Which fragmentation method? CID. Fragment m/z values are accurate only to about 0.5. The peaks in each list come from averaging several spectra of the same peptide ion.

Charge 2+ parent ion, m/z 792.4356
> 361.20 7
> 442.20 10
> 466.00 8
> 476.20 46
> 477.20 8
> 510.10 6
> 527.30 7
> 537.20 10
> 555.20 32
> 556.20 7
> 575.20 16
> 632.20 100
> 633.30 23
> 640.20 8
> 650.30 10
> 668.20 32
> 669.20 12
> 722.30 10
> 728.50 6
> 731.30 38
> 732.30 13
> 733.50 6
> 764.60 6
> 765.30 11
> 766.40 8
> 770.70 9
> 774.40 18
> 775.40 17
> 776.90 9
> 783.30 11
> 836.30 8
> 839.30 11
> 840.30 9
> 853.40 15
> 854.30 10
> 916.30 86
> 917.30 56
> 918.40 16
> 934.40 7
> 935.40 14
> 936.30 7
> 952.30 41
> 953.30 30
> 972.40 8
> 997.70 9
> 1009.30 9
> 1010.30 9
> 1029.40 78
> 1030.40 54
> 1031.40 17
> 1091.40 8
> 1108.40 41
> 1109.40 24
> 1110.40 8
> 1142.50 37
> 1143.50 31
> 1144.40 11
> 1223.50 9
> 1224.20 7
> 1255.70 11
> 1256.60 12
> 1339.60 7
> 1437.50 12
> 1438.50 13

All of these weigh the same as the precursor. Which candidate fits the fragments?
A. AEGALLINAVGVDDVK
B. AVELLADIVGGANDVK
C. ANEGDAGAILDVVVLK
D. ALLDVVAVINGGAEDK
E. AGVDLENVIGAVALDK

(A)
b and y ion matches: 18 for A, 4 for B, 1 for C, 2 for D and 2 for E.

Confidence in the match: 99%
Marked peaks:
m/z 361.20: y3
m/z 476.20: y4
m/z 575.20: y5
m/z 632.20: y6
m/z 731.30: y7
m/z 916.30: y9
m/z 1029.40: y10
m/z 1142.50: y11
m/z 1255.70: y12
m/z 442.20: b5
m/z 555.20: b6
m/z 668.20: b7
m/z 853.40: b9
m/z 952.30: b10
m/z 1009.30: b11
m/z 1108.40: b12
m/z 1223.50: b13
m/z 1437.50: b15
m/z 537.20: b6-H2O
m/z 650.30: b7-H2O
m/z 765.30: b8-NH3
m/z 836.30: b9-NH3
m/z 934.40: b10-H2O
m/z 935.40: b10-NH3
m/z 1091.40: b12-NH3
m/z 527.30: a6
m/z 640.20: a7
m/z 783.30: parent-H2O++
m/z 477.20: y4 isotope
m/z 556.20: b6 isotope
m/z 633.30: y6 isotope
m/z 669.20: b7 isotope
m/z 732.30: y7 isotope
m/z 854.30: b9 isotope
m/z 917.30: y9 isotope
m/z 936.30: b10-NH3 isotope
m/z 953.30: b10 isotope
m/z 1030.40: y10 isotope
m/z 1109.40: b12 isotope
m/z 1143.50: y11 isotope
m/z 1438.50: b15 isotope